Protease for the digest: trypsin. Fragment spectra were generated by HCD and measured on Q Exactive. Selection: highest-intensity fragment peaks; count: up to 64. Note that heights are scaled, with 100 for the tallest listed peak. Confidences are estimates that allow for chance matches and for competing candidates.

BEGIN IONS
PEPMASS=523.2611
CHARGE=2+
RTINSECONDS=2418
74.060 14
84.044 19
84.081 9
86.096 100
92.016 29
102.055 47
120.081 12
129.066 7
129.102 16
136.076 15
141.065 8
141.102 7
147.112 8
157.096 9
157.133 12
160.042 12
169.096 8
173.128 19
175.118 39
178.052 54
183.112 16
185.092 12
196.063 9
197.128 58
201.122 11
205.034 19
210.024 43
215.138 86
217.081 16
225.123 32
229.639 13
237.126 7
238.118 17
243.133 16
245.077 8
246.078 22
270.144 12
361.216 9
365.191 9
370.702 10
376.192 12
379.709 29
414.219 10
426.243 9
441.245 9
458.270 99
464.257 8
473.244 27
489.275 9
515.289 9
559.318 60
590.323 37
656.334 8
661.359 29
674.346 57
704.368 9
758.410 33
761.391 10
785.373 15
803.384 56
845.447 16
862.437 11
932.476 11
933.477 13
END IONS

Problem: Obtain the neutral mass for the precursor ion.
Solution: In daltons, 1044.508, from (m/z − 1.00728) × 2.

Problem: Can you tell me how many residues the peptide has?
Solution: Residues: 9.

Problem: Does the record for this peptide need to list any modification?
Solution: No modifications to list.

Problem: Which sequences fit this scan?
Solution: ELEDTPSVR (99%)

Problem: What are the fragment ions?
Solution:
| m/z | ion |
|---|---|
| 175.118 | y1 |
| 361.216 | y3 |
| 458.270 | y4 |
| 229.639 | y4 2+ |
| 559.318 | y5 |
| 674.346 | y6 |
| 803.384 | y7 |
| 243.133 | b2 |
| 441.245 | y4-NH3 |
| 656.334 | y6-H2O |
| 785.373 | y7-H2O |
| 225.123 | b2-H2O |
| 102.055 | a1 |
| 215.138 | a2 |
| 157.096 | int. PS-CO |
| 185.092 | int. PS |
| 217.081 | int. DT |
| 245.077 | int. ED |
| 74.060 | T immonium |
| 84.044 | E-H2O immonium |
| 86.096 | L/I immonium |